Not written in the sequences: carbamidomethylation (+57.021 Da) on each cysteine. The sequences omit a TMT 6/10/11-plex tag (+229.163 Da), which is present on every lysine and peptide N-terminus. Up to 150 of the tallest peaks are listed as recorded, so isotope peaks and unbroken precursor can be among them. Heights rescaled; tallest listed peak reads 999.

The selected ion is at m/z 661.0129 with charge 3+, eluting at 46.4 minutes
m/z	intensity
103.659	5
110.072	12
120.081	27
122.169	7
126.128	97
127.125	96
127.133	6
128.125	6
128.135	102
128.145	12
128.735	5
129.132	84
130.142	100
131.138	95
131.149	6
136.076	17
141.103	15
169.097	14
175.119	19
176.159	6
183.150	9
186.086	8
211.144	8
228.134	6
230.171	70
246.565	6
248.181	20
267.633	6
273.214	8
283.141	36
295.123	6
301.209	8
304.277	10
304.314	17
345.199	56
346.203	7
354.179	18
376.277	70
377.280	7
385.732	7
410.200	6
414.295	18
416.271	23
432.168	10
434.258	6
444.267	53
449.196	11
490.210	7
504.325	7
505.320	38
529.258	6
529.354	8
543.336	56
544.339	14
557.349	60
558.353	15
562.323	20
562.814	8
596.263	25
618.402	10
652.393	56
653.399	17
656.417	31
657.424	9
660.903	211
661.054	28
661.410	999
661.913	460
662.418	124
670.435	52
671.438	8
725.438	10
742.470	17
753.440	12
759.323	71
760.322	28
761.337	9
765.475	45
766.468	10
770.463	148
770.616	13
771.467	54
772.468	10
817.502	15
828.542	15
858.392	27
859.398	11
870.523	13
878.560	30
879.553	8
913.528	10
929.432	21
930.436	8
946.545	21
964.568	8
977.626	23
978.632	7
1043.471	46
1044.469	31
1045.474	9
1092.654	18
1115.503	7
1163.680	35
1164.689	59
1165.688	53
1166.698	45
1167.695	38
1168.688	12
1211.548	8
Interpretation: AIELNPANAVYFCNR
Estimated confidence: near certain, 99%
Other contenders: none close
Modified residues: only the fixed ones | Monoisotopic mass: 1980.0090 Da | Error: +4.0 ppm | Bonds covered: 12 of 14 | Protein's organism: Rattus norvegicus
Fragment assignments: 175.119 y1; 449.196 y3; 596.263 y4; 759.323 y5; 858.392 y6; 929.432 y7; 1043.471 y8; 1211.548 y10; 301.209 b1; 414.295 b2; 543.336 b3; 656.417 b4; 770.463 b5; 432.168 y3-NH3; 753.440 b5-NH3; 273.214 a1; 742.470 a5; 283.141 internal NPA; 354.179 internal PANA; 120.081 imm. F; 136.076 imm. Y; 230.171 tag ion; 126.128 reporter; 127.125 reporter; 127.133 reporter; 128.125 reporter; 128.135 reporter; 129.132 reporter; 130.142 reporter; 131.138 reporter; 131.149 reporter; 544.339 b3+i; 657.424 b4+i; 760.322 y5+i; 771.467 b5+i; 772.468 b5+2i; 859.398 y6+i; 930.436 y7+i; 1044.469 y8+i; 1045.474 y8+2i
Probably co-isolated: DVILFEK/2 at m/z 661.41, with 376.277 y1; 444.267 b2; 505.320 y2; 557.349 b3; 652.393 y3; 670.435 b4; 765.475 y4; 817.502 b5; 878.560 y5; 946.545 b6; 977.626 y6

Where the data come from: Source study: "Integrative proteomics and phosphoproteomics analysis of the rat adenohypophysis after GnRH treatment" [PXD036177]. The sample was obtained from Rattus norvegicus. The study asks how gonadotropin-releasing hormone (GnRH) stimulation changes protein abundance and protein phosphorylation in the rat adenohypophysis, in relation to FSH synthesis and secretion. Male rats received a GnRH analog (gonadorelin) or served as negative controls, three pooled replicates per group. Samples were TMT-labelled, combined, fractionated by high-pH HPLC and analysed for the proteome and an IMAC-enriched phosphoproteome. Sample details: material: adenohypophysis; multiplexed conditions: negative control and GnRH (gonadorelin) treated. The proteins were cleaved with trypsin. Data were collected with HCD fragmentation on Q Exactive HF.